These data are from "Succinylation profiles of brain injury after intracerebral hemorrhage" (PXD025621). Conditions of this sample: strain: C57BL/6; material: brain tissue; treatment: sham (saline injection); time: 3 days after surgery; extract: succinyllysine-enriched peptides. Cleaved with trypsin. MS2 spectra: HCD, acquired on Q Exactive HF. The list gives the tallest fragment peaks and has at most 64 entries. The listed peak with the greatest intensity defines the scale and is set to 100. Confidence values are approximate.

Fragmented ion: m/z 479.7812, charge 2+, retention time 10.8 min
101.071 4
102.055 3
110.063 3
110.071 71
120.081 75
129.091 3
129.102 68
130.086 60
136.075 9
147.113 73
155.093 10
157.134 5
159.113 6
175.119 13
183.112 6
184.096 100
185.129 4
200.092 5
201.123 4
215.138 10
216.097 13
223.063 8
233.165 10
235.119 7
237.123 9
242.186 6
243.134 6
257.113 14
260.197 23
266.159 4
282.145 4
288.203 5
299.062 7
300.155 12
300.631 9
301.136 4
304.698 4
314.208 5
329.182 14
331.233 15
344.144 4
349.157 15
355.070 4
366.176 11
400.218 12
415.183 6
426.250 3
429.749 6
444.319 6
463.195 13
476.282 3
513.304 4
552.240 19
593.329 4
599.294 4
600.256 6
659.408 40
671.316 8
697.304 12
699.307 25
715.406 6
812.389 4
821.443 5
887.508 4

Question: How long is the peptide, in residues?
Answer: It contains 8 residues.

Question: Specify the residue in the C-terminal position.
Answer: K, lysine.

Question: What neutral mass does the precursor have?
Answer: M = (m/z − 1.00728) × 2 = 957.548 Da.

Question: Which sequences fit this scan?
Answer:
1) AK[Succinyl]SQIALK (prob. 99%)

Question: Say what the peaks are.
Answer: imm. Q 101.071 | y1-H2O 129.102 | y1-NH3 130.086 | y1 147.113 | y2-H2O 242.186 | y2 260.197 | b2-H2O 282.145 | b2 300.155 | y3-NH3 314.208 | SQI internal 329.182 | y3 331.233 | SQIA internal 400.218 | y4 444.319 | y6 659.408